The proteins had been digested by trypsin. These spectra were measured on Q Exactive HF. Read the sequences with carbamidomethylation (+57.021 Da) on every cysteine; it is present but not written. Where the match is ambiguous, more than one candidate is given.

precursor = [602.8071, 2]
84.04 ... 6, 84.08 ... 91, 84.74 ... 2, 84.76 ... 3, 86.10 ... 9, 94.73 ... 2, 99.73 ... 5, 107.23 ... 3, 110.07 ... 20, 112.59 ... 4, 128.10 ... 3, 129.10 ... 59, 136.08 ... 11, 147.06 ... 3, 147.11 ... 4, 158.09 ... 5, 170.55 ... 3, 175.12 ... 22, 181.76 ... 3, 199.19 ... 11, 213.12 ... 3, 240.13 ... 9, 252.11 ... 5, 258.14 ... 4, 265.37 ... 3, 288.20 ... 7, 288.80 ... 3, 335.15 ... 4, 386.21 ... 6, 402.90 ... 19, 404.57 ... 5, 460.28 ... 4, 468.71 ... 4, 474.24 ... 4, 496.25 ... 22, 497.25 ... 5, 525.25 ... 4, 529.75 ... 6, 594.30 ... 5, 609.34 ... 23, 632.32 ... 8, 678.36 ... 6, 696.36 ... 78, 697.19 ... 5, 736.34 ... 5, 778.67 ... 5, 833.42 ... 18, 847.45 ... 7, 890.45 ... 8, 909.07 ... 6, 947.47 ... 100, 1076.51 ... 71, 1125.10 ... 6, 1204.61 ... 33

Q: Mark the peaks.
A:
175.12: y(1)
496.25: y(4)
609.34: y(5)
696.36: y(6)
833.42: y(7)
890.45: y(8)
947.47: y(9)
474.24: y(9)^2+
1076.51: y(10)
258.14: b(2)
158.09: y(1)-NH3
678.36: y(6)-H2O
529.75: y(10)-H2O^2+
240.13: b(2)-H2O
594.30: precursor-NH3^2+
1204.61: precursor
252.11: int. GGH
84.04: E-H2O immonium
84.08: K-NH3 immonium
86.10: L/I immonium
110.07: H immonium

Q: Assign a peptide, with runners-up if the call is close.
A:
1. KEGGHSLSSFR	very high

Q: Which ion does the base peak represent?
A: Peak at m/z 947.47, assigned y(9): the last 9 residues (GGHSLSSFR), charge 1+.

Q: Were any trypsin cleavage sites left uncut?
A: Missed sites: 1, after K1.